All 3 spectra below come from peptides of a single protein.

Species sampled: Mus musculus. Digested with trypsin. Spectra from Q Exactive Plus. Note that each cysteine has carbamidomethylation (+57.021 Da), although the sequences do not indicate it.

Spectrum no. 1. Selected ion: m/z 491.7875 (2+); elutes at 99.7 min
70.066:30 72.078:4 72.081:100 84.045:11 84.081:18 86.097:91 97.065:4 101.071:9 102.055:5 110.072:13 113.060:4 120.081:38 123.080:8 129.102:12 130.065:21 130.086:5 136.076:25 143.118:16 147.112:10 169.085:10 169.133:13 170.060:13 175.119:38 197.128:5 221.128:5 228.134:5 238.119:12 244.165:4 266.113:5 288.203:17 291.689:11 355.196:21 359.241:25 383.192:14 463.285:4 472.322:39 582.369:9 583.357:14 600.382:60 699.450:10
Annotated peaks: 175.119: y(1) +R, 288.203: y(2) +L, 359.241: y(3) +A, 472.322: y(4) +L, 600.382: y(5) +Q, 699.450: y(6) +V, 383.192: b(4), 583.357: y(5)-NH3, 266.113: b(3)-H2O, 84.045: a(1), 355.196: a(4), 228.134: internal-VQ, 72.081: V immonium, 86.097: L/I immonium, 101.071: Q immonium
Leading candidate: [-17.0265]-QTAVQLALR (confident)

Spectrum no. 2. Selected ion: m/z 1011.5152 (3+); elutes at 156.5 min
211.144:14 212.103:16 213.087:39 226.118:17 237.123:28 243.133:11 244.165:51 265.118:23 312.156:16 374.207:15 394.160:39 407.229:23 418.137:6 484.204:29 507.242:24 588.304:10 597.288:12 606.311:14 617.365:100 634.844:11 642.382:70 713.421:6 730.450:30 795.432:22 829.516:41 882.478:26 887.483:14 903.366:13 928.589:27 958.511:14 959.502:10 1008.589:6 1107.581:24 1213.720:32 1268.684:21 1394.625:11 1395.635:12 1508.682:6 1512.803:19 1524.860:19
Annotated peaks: 244.165: y(2) +PK, 407.229: y(3) +Y, 617.365: y(5) +PL, 730.450: y(6) +I, 829.516: y(7) +V, 928.589: y(8) +V, 1213.720: y(11) +GDL, 1524.860: y(14) +PDV, 265.118: b(2) +TY, 394.160: b(3) +E, 507.242: b(4) +L, 606.311: b(5) +V, 1394.625: b(12), 1508.682: b(13) +N, 713.421: y(6)-NH3, 588.304: b(5)-H2O, 237.123: a(2), 212.103: internal-NP, 213.087: internal-PD, 243.133: internal-EL, 312.156: internal-PDV, 374.207: internal-PLY, 418.137: internal-CQE, 484.204: internal-PDVGD, 597.288: internal-PDVGDL, 1395.635: b(12) 13C
Leading candidate: TYELVCQEGSNLNPDVGDLVVIPLYPK (confident)
Apparently also in the isolation window: LPM[+15.9949]VAGPLSPQLLTSPFPNVASSAPPLTSK, 3+, precursor 1011.88. Ions: 211.144: b(2), 642.382: y(6), 882.478: b(9), 887.483: y(9), 1107.581: b(11), 1268.684: y(13), 1512.803: y(15)

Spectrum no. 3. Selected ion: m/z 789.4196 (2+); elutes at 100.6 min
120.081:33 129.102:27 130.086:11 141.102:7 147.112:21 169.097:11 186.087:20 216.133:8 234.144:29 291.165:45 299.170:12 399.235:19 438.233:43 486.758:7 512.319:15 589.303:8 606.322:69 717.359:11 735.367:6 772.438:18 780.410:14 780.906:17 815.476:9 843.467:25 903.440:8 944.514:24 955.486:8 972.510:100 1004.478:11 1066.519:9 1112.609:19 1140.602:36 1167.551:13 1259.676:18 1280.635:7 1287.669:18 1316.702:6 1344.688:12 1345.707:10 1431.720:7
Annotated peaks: 147.112: y(1) +K, 234.144: y(2) +S, 291.165: y(3) +G, 438.233: y(4) +F, 606.322: y(6) +PA, 735.367: y(7) +E, 1066.519: y(10) +PYA, 399.235: b(3) +RIE, 512.319: b(4) +L, 772.438: b(6) +PY, 843.467: b(7) +A, 972.510: b(8) +E, 486.758: b(8)++, 1140.602: b(10) +PA, 1287.669: b(11) +F, 1344.688: b(12) +G, 1431.720: b(13) +S, 129.102: y(1)-H2O, 130.086: y(1)-NH3, 216.133: y(2)-H2O, 717.359: y(7)-H2O, 955.486: b(8)-NH3, 815.476: a(7), 944.514: a(8), 1112.609: a(10), 1259.676: a(11), 1316.702: a(12), 780.410: prec-H2O++, 780.906: prec-NH3++, 141.102: internal-PA-CO, 169.097: internal-PA, 120.081: F immonium
Leading candidate: RIELPYAEPAFGSK (confident)

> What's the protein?
Putative pre-mRNA-splicing factor ATP-dependent RNA helicase DHX32 (Dhx32, Q8BZS9).

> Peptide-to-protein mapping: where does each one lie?
QTAVQLALR (121-129), TYELVCQEGSNLNPDVGDLVVIPLYPK (288-314), RIELPYAEPAFGSK (598-611).

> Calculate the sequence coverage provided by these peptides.
50 of its 744 residues (7%).